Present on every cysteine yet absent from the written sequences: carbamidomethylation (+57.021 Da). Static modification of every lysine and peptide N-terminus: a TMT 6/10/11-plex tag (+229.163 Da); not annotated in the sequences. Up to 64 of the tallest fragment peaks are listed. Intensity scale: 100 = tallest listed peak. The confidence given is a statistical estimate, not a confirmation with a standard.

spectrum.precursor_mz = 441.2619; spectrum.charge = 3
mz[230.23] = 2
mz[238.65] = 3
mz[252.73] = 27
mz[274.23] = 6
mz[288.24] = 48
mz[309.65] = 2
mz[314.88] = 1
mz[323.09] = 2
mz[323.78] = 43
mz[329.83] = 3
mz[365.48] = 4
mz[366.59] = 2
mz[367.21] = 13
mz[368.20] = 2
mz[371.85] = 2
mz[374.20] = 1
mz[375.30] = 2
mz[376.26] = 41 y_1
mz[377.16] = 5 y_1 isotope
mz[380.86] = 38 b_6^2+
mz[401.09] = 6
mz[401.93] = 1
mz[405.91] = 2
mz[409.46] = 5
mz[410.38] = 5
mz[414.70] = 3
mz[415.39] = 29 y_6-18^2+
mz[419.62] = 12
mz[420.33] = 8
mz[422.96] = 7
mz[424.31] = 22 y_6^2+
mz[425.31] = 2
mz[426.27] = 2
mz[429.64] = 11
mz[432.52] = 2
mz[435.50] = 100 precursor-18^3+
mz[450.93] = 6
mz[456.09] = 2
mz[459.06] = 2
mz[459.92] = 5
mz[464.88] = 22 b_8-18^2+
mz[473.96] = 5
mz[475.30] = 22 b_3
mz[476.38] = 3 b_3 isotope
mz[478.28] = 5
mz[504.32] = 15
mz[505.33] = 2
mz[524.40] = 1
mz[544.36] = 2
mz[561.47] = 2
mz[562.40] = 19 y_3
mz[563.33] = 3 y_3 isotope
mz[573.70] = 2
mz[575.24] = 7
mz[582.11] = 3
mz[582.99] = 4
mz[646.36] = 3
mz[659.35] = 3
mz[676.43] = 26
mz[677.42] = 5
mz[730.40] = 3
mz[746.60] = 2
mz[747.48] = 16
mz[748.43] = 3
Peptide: TSGTALGEK
Estimated probability: 55%
Next best: other - 45%
Neutral mass: 1320.764 Da

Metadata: Taxon: Rattus norvegicus. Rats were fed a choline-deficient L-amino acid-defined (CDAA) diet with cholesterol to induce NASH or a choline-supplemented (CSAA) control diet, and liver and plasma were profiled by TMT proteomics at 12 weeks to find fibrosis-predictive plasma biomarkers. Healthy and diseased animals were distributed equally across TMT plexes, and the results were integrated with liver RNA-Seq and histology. Liver homogenised, or plasma depleted of six abundant proteins; SDS denaturation, TCEP/iodoacetamide, acetone precipitation, trypsin/LysC digest, TMT labelling, high-pH reversed-phase fractionation into 8 fractions; nanoLC C18 75 cm, Orbitrap Fusion Lumos SPS-MS3. Sample conditions: strain: Han Wistar (RjHan:WI); time: 12 weeks on diet; diet: CDAA and CSAA animals mixed in one TMT plex. The protein sample was treated with trypsin for digestion. Instrument: Orbitrap Fusion Lumos (fragmentation by CID). Low-resolution MS/MS; allow 0.5 m/z on fragment masses.